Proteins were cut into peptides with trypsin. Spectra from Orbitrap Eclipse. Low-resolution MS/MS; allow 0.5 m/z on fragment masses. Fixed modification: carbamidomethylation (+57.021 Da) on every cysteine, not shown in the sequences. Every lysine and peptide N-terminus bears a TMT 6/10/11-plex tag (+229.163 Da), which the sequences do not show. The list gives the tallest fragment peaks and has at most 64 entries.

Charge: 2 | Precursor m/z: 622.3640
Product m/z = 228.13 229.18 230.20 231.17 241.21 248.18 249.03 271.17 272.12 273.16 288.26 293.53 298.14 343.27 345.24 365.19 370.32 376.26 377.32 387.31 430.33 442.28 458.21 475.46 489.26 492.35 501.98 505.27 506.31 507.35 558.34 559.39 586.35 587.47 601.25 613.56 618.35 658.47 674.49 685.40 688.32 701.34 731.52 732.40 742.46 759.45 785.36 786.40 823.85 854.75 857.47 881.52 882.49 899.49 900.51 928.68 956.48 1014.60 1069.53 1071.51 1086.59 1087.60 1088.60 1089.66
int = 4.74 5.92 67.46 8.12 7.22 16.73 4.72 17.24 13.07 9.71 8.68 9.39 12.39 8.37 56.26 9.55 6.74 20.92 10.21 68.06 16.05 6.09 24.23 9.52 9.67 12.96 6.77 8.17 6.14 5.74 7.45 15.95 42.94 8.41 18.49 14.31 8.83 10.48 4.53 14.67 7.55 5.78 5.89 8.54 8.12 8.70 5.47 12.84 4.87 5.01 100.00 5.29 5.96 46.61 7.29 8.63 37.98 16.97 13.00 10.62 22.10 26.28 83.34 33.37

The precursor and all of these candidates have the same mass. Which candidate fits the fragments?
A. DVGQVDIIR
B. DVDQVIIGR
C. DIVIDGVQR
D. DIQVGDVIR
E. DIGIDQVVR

Result: D, DIQVGDVIR. Matches (b and y ions) = 5 for A, 9 for B, 7 for C, 15 for D and 6 for E.

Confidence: very strong, 99%
Fragment ions: 857.47 is b6, 387.31 is y3, 345.24 is b1, 899.49 is y8, 586.35 is b3, 956.48 is b7, 458.21 is b2, 271.17 is y2-NH3 or y5-H2O²⁺, 430.33 is a2, 559.39 is y5, 685.40 is b4, 613.56 is parent-H2O²⁺, 1069.53 is b8, 786.40 is y7, 658.47 is y6, 288.26 is y2, 587.47 is b3 isotope, 742.46 is b5, 558.34 is a3, 900.51 is y8 isotope, 370.32 is y3-NH3, 882.49 is y8-NH3, 881.52 is y8-H2O